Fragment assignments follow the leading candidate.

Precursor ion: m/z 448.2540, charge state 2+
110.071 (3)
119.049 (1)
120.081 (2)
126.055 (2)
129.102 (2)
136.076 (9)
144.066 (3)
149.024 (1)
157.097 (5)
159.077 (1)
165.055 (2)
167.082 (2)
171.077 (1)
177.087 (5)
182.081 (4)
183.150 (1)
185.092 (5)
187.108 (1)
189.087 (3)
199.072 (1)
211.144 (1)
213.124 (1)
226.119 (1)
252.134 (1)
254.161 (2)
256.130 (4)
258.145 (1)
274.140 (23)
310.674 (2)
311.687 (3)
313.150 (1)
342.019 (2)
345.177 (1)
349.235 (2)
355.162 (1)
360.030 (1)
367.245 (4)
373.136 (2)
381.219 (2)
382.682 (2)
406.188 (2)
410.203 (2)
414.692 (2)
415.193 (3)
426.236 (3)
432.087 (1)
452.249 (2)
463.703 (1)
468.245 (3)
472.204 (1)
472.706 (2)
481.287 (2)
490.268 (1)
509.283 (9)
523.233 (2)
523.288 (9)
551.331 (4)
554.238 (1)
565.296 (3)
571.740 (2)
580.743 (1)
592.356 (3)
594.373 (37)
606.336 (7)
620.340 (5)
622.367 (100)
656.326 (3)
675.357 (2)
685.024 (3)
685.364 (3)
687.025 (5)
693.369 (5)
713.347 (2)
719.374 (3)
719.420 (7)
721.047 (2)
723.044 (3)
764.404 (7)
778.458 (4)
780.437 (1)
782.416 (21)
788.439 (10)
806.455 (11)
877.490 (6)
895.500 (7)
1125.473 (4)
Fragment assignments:
- y2 +SA, 177.087
- y3 +P, 274.140
- y4 +A, 345.177
- y7 +RPS, 685.364
- y8 +P, 782.416
- b2 +LP, 211.144
- b3 +R, 367.245
- b5 +PS, 551.331
- b6 +A, 622.367
- b6++, 311.687
- b7 +P, 719.420
- b8 +S, 806.455
- y2-H2O, 159.077
- y3-H2O, 256.130
- y8-H2O, 764.404
- b3-H2O, 349.235
- b8-H2O, 788.439
- a2, 183.150
- a6, 594.373
- a8, 778.458
- p, 895.500
- PS-CO internal, 157.097
- PS-H2O internal, 167.082
- PS internal, 185.092
- PR internal, 254.161
- PRPSA internal, 509.283
- PRPSAP internal, 606.336
Match: LPRPSAPSA
Est. probability: 0.99
Elemental formula: C39H66N12O12 | Calculated mass: 894.4923 Da | Explained intensity: 67% | Bond coverage: 7 of 8 | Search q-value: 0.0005 | Protein match: SLAIN motif-containing protein 2 (SLAIN2, Q9P270) | Residues whose order the peaks leave open: P4-S5

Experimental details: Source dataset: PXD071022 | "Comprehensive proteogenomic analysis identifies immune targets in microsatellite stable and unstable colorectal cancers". The biological source of the sample is Homo sapiens. The sample: material: primary tumor tissue (colon); clinical group: colorectal adenocarcinoma; extract: HLA class I peptides (W6/32 immunoprecipitation). Digestion enzyme: none used. Note that the instrument was Orbitrap Ascend.